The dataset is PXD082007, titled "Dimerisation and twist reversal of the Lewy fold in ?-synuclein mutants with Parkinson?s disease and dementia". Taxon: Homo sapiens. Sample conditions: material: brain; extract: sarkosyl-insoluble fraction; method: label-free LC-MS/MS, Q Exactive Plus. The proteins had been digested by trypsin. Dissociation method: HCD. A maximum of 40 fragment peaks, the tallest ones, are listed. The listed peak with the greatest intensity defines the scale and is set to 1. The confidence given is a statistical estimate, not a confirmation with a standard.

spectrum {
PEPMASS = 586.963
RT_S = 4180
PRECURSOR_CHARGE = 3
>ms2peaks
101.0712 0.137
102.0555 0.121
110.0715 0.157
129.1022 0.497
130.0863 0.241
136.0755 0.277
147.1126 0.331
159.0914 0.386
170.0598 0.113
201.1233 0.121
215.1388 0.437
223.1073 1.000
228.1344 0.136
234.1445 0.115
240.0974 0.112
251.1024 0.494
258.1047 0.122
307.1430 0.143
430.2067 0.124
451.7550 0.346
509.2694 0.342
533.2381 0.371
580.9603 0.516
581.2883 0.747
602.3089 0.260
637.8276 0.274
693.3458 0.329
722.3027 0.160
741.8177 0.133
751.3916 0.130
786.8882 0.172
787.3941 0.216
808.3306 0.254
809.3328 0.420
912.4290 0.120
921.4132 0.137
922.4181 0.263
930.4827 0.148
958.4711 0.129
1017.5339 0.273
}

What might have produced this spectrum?
  QEVQAWDGEVRQVSK, very strong

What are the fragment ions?
581.2883: prec-NH3+++; 580.9603: prec-H2O+++; 129.1022: y1-H2O+; 159.0914: imm W; 451.7550: y8++; 509.2694: y9++; 147.1126: y1+; 693.3458: y12-NH3++; 637.8276: y11++; 1017.5339: y9+; 602.3089: y10++; 130.0863: y1-NH3+; 101.0712: a1+; 228.1344: internal VQ; 751.3916: y13++; 258.1047: b2+; 102.0555: imm E; 234.1445: y2+; 240.0974: b2-H2O+

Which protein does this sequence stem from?
Ubiquitin carboxyl-terminal hydrolase 5 (USP5, P45974), residues 164 to 178.

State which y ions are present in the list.
y1, y2, y8, y9, y10, y11 and y13.